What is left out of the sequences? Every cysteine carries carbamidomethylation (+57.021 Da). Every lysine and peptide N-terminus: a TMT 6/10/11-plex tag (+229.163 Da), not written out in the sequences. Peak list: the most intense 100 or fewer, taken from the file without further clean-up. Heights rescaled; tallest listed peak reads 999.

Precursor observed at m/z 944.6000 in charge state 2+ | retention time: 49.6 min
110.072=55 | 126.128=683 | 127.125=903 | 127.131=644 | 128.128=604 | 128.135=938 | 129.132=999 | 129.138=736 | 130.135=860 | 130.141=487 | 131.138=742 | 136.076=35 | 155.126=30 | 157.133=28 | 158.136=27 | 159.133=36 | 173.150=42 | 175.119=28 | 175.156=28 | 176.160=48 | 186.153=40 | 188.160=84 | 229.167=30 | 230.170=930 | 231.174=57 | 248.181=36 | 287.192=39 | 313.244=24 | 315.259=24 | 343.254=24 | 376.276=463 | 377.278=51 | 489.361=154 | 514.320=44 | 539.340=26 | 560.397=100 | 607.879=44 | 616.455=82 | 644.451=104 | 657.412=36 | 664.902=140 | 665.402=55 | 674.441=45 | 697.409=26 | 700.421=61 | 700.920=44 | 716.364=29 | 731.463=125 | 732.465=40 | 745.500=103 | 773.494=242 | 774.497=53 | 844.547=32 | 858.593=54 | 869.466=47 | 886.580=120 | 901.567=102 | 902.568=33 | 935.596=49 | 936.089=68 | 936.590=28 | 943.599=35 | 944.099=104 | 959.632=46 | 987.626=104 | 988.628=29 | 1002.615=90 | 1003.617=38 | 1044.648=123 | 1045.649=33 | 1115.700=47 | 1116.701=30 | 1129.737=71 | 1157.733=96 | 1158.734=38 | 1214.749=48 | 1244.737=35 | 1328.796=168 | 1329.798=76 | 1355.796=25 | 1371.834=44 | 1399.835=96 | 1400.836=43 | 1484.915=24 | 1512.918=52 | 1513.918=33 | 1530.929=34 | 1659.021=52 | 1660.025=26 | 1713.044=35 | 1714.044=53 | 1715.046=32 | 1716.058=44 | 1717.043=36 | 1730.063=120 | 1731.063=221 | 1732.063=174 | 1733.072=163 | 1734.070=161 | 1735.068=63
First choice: GKELTGLGNALK [0.99]
Chemical formula: C76[13C]12H153N18[15N]3O23
Theoretical neutral mass: 1887.1762 Da
Mass error: +4.9 ppm
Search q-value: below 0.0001
Protein: Very long-chain specific acyl-CoA dehydrogenase, mitochondrial (Acadvl, P50544)
Residues: 482-493
Organism: Mus musculus
Observed mass: 1887.185 Da
Order not fixed by the main ion series: none
Interpreted peaks:
126.128	reporter ion
127.125	reporter ion
127.131	reporter ion
128.128	reporter ion
128.135	reporter ion
129.132	reporter ion
129.138	reporter ion
130.135	reporter ion
130.141	reporter ion
131.138	reporter ion
230.170	cleaved tag
231.174	cleaved tag 13C
287.192	b1
376.276	y1
377.278	y1 13C
489.361	y2
560.397	y3
607.879	b8++
616.455	a2
644.451	b2
657.412	y4-NH3
664.902	b9++
665.402	b9++ 13C
674.441	y4
700.421	b10++
700.920	b10++ 13C
731.463	y5
732.465	y5 13C
745.500	a3
773.494	b3
774.497	b3 13C
844.547	y6
886.580	b4
901.567	y7
902.568	y7 13C
935.596	precursor-H2O++
936.089	precursor-NH3++
936.590	precursor-NH3++ 13C
959.632	a5
987.626	b5
988.628	b5 13C
1002.615	y8
1003.617	y8 13C
1044.648	b6
1045.649	b6 13C
1115.700	y9
1116.701	y9 13C
1129.737	a7
1157.733	b7
1158.734	b7 13C
1214.749	b8
1244.737	y10
1328.796	b9
1329.798	b9 13C
1371.834	a10
1399.835	b10
1400.836	b10 13C
1484.915	a11
1512.918	b11
1513.918	b11 13C

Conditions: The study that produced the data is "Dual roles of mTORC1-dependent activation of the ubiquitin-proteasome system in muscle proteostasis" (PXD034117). The material is from Mus musculus. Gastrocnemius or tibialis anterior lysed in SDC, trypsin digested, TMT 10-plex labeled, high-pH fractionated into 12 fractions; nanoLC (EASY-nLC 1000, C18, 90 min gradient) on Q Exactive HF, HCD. The sample: material: skeletal muscle. Digestion protease: trypsin. Analysis was carried out on Q Exactive HF.